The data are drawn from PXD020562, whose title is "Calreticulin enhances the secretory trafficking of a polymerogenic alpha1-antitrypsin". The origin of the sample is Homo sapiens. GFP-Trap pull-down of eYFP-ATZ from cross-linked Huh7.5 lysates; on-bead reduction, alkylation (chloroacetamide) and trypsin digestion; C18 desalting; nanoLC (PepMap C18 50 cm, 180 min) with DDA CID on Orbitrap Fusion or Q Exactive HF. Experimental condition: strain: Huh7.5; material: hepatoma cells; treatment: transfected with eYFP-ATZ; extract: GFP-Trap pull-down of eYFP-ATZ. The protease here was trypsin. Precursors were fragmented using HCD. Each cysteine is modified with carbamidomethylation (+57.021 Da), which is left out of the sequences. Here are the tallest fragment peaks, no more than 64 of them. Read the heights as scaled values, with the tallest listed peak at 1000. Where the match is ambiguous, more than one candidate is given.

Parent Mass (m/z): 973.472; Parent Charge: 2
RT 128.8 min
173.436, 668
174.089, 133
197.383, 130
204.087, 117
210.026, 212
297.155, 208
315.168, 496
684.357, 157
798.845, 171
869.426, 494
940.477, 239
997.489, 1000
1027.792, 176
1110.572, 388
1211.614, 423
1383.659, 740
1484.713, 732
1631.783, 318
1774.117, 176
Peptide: NSLFTGDTLGAGQFSFQR, very high
Modified residues: none; Formula: C86H128N24O28; Calculated mass: 1944.9330 Da; Share of listed intensity explained: 76%; Protein: Sec1 family domain-containing protein 1 (SCFD1, Q8WVM8); Organism: Homo sapiens; Neutral mass: 1944.929 Da; Order not shown by the fragments: N1-L3, G6-D7, G12-Q13, F14-R18
Assigned peaks:
174.089 → a2
297.155 → b3-H2O
315.168 → b3
684.357 → y5
869.426 → y7
940.477 → y8
997.489 → y9
1110.572 → y10
1211.614 → y11
1383.659 → y13
1484.713 → y14
1631.783 → y15